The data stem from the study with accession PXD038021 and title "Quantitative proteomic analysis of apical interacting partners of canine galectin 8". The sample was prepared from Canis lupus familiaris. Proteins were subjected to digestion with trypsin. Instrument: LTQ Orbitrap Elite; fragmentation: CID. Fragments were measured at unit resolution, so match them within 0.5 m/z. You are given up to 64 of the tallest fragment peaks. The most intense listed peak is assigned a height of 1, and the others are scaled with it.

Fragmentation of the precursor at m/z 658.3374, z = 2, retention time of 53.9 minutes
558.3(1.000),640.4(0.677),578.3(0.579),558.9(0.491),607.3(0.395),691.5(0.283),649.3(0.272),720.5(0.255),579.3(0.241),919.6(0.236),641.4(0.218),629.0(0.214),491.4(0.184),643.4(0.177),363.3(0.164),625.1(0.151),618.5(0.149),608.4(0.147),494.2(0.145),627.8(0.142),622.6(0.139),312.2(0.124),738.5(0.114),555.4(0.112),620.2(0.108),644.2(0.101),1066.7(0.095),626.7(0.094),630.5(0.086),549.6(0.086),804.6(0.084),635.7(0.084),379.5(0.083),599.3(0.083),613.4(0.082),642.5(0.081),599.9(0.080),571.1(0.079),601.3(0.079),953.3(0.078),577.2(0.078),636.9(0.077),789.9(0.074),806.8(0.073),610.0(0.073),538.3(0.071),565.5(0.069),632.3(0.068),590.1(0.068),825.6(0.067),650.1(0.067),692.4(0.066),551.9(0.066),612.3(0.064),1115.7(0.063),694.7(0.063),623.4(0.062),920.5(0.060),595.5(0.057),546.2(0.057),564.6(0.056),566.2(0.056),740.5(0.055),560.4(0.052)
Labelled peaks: y3 +MGR 363.3 | y4 +Q 491.4 | y5 +S 578.3 | y6 +L 691.5 | y7 +L 804.6 | y8 +D 919.6 | y10 +PV 1115.7 | y10++ 558.3 | b7 738.5 | b8 +S 825.6 | y5-H2O 560.4 | b6-H2O 607.3 | b7-H2O 720.5 | b10-H2O 1066.7 | precursor-H2O++ 649.3 | y5 M+1 579.3 | b6-H2O M+1 608.4 | y6 M+1 692.4 | y8 M+1 920.5
Best match: EAPVDLLSQMGR, 99%
Error: +0.0 ppm
Explained intensity: 46%
Bonds covered: 7 of 11
Observed mass: 1314.660 Da
Order not shown by the fragments: E1-A2, P3-V4, M10-R12